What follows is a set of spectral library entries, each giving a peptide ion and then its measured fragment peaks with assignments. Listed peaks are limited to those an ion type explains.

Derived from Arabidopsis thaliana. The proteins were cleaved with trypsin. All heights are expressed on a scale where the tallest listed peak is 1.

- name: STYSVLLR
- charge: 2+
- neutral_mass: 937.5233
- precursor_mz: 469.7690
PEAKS
158.0931; 0.03 <y_1-NH3>
161.0914; 0.16 <a_2>
171.0753; 0.03 <b_2-H2O>
175.1182; 0.14 <y_1>
187.1064; 0.05 <int SV>
189.0861; 0.13 <b_2>
223.1071; 0.02 <int YS-CO>
251.1010; 0.03 <int YS>
288.2005; 0.04 <y_2>
334.1375; 0.04 <b_3-H2O>
401.2837; 0.30 <y_3>
500.3510; 0.29 <y_4>
587.3851; 0.96 <y_5>
750.4477; 1.00 <y_6>
//
Confidence: 99%

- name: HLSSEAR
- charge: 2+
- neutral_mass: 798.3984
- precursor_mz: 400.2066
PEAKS
175.1194; 0.09 <y_1>
223.1561; 0.51 <a_2>
246.1572; 0.24 <y_2>
251.1517; 0.38 <b_2>
462.2315; 0.05 <y_4>
549.2641; 1.00 <y_5>
662.3469; 0.74 <y_6>
//
Confidence: 99%

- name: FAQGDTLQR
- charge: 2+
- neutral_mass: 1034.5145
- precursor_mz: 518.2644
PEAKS
175.1182; 0.14 <y_1>
189.0860; 0.02 <int DT-CO>
191.1173; 0.39 <a_2>
200.1030; 0.03 <int AQ>
215.1389; 0.04 <int TL>
217.0820; 0.02 <int DT>
219.1124; 0.14 <b_2>
286.1503; 0.11 <y_2-NH3>
303.1772; 0.18 <y_2>
347.1713; 0.04 <b_3>
400.2036; 0.18 <y_7-H2O^2+>
416.2619; 0.11 <y_3>
632.3353; 0.13 <y_5>
689.3561; 1.00 <y_6>
800.3864; 0.31 <y_7-NH3>
817.4144; 0.68 <y_7>
888.4539; 0.30 <y_8>
//
Confidence: 99%

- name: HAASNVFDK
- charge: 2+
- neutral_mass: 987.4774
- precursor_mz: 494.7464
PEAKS
147.1122; 0.78 <y_1>
181.1079; 0.42 <a_2>
202.0824; 0.08 <int SN>
209.1030; 1.00 <b_2>
262.1381; 0.48 <y_2>
280.1356; 0.07 <b_3>
301.1503; 0.08 <int SNV>
372.1888; 0.10 <int ASNV>
409.2086; 0.49 <y_3>
481.2137; 0.52 <b_5>
580.2833; 0.77 <b_6>
709.3519; 0.17 <y_6>
727.3461; 0.11 <b_7>
780.3870; 0.93 <y_7>
851.4271; 0.81 <y_8>
//
Confidence: 99%